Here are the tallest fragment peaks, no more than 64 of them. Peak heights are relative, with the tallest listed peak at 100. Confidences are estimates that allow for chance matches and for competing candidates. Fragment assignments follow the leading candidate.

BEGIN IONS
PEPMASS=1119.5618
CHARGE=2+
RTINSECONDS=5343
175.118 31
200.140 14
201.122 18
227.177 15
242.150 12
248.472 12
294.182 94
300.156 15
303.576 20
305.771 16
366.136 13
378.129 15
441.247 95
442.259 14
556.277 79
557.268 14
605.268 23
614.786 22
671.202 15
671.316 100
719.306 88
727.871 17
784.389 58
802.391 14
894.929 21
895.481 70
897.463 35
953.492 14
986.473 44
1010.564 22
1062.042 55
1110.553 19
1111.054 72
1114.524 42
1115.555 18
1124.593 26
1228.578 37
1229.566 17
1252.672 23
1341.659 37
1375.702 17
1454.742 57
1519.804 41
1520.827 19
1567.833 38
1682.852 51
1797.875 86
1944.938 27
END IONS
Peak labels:
671.32,y5
441.25,y3
294.18,y2
719.31,b6
1797.88,b16
556.28,y4
1111.05,p-NH3²⁺
895.48,y15²⁺
784.39,y6
1454.74,b13
1062.04,y18²⁺
1682.85,b15
986.47,b9
1114.52,b10
1519.80,y13
1567.83,b14
1341.66,b12
1228.58,b11
897.46,y7
1944.94,b17
1124.59,y9
1252.67,y10
605.27,b5
1010.56,y8
614.79,b11²⁺
1110.55,p-H2O²⁺
727.87,b13²⁺
378.13,internal DDF
227.18,internal LL
242.15,internal LQ
Likeliest peptide: DAFDRNPGLQNLLLDDFFK
Estimated confidence: 0.99
PTMs: none | Elemental formula: C102H152N26O31 | Monoisotopic mass: 2237.1117 Da | Explained intensity: 82% | Protein match: 6-phosphogluconate dehydrogenase, decarboxylating (PGD, A0A3S5ZPM3) | Protein positions: 454-472 | Organism: Bos taurus

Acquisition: Species: Bos taurus. Experimental condition: strain: German Holstein; material: kidney cortex and medulla; medium: total mixed ration, 15% crude protein. Protein cleavage by trypsin. Instrument: Q Exactive HF.